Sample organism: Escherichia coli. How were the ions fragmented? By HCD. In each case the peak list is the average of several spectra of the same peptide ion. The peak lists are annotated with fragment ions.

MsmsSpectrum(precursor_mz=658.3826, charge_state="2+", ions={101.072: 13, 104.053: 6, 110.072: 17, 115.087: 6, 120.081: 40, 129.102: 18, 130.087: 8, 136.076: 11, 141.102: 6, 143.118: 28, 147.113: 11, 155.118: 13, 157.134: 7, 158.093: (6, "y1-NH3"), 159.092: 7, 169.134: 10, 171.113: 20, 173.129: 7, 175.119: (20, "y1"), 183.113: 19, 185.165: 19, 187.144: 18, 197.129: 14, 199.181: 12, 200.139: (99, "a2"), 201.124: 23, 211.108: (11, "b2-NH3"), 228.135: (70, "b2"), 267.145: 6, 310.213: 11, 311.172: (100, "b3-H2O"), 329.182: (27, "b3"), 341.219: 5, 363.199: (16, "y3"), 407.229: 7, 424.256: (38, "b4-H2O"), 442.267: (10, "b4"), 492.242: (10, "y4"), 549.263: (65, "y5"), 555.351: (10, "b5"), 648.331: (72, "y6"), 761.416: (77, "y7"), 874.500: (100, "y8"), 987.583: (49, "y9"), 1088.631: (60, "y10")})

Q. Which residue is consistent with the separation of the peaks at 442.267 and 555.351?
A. Spacing 113.084 -> leucine or isoleucine (L/I), residue mass 113.084.

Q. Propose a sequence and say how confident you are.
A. NLTILIVGETSR
Reliability: 99%

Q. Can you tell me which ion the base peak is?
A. What appears at m/z 311.172 is b3-H2O, namely the first 3 residues (NLT), charge 1+ after loss of water.

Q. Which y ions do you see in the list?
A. y1, y3, y4, y5, y6, y7, y8, y9 and y10.